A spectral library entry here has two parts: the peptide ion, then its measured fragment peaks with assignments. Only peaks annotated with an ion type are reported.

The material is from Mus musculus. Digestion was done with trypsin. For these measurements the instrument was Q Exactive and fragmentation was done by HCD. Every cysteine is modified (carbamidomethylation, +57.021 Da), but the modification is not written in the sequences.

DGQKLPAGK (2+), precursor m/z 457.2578
[70.066, 2483] (immonium P)
[84.081, 2386] (immonium K-NH3)
[101.071, 2614] (immonium Q)
[129.102, 9999] (y1-H2O)
[186.123, 2263] (y2-H2O)
[204.133, 2367] (y2)
[372.223, 7852] (y4)
[399.745, 4200] (y8^2)
[448.746, 2442] (precursor-NH3^2)
[485.305, 3212] (y5)
[542.294, 2936] (b5)
[613.403, 3646] (y6)
Match confidence: 99%

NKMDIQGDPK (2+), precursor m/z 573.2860
[84.081, 729] (immonium K-NH3)
[129.102, 3525] (y1-H2O)
[147.113, 524] (y1)
[226.118, 1434] (b2-NH3)
[226.155, 669] (y2-H2O)
[243.145, 472] (b2)
[244.165, 9999] (y2)
[374.184, 350] (b3)
[516.263, 454] (y9^2)
[564.768, 1404] (precursor-NH3^2)
[772.380, 606] (y7)
[902.405, 3501] (b8)
[903.419, 4187] (y8)
Match confidence: 99%

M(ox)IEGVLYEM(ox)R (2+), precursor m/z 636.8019
[175.119, 433] (y1)
[197.128, 449] (b2-CH4SO)
[233.131, 9999] (a2)
[261.126, 3684] (b2)
[322.153, 674] (y2)
[326.171, 904] (b3-CH4SO)
[383.191, 441] (b4-CH4SO)
[390.168, 2695] (b3)
[447.191, 850] (b4)
[451.195, 357] (y3)
[518.263, 639] (a5)
[546.258, 300] (b5)
[550.261, 297] (y4-CH4SO)
[604.801, 1241] (precursor-CH4SO^2)
[614.255, 1893] (y4)
[663.345, 1481] (y5-CH4SO)
[727.343, 3962] (y5)
[762.408, 267] (y6-CH4SO)
[819.435, 2092] (y7-CH4SO)
[826.404, 773] (y6)
[883.431, 3957] (y7)
[948.477, 2973] (y8-CH4SO)
[994.457, 313] (y8-H2O)
[1012.473, 5439] (y8)
[1125.562, 288] (y9)
Match confidence: 99%

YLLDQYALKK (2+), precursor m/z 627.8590
[101.071, 413] (immonium Q)
[129.102, 2138] (y1-H2O)
[136.076, 6757] (immonium Y)
[147.113, 1806] (y1)
[249.159, 9999] (a2)
[275.207, 1233] (y2)
[277.154, 5307] (b2)
[388.292, 462] (y3)
[459.328, 561] (y4)
[489.785, 2197] (y8^2)
[546.325, 1366] (y9^2)
[622.393, 359] (y5)
[865.479, 4148] (y7)
[978.562, 8691] (y8)
[1091.642, 578] (y9)
Match confidence: 99%